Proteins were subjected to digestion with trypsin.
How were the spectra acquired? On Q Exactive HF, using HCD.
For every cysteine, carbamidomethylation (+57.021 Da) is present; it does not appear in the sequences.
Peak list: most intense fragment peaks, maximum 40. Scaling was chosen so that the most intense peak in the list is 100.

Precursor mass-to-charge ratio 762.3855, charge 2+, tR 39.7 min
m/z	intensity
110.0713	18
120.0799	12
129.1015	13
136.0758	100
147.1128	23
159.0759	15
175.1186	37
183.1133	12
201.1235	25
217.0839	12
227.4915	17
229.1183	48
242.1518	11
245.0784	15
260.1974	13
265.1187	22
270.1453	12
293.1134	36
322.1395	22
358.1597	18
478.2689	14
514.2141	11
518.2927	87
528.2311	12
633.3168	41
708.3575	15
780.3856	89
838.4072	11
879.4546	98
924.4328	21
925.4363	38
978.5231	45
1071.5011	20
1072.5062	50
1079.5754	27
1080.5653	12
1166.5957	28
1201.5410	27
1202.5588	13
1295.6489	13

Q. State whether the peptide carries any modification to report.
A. Yes, modified as follows: deamidation on N9.

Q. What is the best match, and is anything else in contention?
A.
* LDESTVVFN[+0.9840]TLER (99%)

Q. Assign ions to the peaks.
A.
y7: 879.45
y6: 780.39
y4: 518.29
b2: 229.12
y8: 978.52
y5: 633.32
y1: 175.12
y10: 1166.60
y9: 1079.58
a2: 201.12
b3: 358.16
int DE: 245.08
y11: 1295.65
F immonium: 120.08
b5-18: 528.23

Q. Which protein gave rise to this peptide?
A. Galectin (LGALS7, A0A3Q1MTP5), residues 118 to 130; it is shared, with other genes numbering 1.

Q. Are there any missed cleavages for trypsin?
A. Zero missed sites.